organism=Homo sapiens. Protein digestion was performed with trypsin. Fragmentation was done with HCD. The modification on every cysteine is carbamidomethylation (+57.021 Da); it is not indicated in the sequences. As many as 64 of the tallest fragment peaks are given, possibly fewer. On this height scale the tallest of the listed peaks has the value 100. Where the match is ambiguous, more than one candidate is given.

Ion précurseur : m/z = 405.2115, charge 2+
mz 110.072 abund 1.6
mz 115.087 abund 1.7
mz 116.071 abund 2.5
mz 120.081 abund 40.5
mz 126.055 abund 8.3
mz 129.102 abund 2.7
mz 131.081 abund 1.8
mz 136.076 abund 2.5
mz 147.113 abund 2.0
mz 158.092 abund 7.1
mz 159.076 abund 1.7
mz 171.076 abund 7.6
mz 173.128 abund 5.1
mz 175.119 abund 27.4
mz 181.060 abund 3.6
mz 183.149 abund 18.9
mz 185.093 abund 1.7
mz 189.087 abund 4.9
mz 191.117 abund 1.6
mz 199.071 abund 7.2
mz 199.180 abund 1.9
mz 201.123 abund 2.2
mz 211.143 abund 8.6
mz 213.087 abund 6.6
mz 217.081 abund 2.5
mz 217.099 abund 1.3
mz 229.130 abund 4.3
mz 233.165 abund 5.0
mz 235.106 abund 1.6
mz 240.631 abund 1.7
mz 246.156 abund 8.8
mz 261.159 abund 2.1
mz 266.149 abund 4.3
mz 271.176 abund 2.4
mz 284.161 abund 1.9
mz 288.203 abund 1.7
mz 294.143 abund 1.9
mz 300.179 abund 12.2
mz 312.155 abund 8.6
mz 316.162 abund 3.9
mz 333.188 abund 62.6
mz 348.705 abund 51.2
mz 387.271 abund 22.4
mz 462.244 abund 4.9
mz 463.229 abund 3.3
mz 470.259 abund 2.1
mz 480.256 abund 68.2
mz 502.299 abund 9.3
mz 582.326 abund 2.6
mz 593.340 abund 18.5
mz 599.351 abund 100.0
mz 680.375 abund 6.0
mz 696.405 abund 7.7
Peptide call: ESLFSAR
ID confidence: 99%
Mods: none; Bond coverage: 6 of 6; Organism: Homo sapiens; Order taken from the database: none
Labelled peaks:
Imm-F: 120.081
int. SA-CO: 131.081
y1-NH3: 158.092
int. SA: 159.076
int. SL-CO: 173.128
y1: 175.119
a2: 189.087
b2-H2O: 199.071
int. SL: 201.123
b2: 217.081
int. FS-H2O: 217.099
y2-NH3: 229.130
int. LF-CO: 233.165
int. FS: 235.106
y4^2: 240.631
y2: 246.156
int. LF: 261.159
b3-H2O: 312.155
y3-NH3: 316.162
y3: 333.188
y4-H2O: 462.244
y4-NH3: 463.229
y4: 480.256
y5: 593.340
y6: 680.375